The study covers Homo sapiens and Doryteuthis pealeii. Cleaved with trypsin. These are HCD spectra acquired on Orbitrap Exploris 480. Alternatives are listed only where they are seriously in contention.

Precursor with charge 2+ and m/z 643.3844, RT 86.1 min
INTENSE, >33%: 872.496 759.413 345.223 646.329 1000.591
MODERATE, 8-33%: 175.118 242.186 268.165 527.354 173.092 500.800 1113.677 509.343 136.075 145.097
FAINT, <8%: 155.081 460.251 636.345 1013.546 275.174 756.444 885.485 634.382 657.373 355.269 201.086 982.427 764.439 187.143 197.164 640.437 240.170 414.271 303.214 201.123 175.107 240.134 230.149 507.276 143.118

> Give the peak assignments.
  175.118 y1
  345.223 y3
  460.251 y4
  646.329 y5
  759.413 y6
  872.496 y7
  1000.591 y8
  500.800 y8^2
  1113.677 y9
  173.092 b2
  414.271 b4
  527.354 b5
  640.437 b6
  155.081 b2-18
  268.165 b3-18
  509.343 b5-18
  145.097 a2
  634.382 prec-18^2
  242.186 int(LK)
  355.269 int(LKL)

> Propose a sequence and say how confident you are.
ATLKLIWDGLR (99%)

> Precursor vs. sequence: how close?
-0.9 ppm, based on a calculated m/z of 643.3850.

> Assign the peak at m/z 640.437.
Peak at m/z 640.437, assigned b6: the first 6 residues (ATLKLI), charge 1+.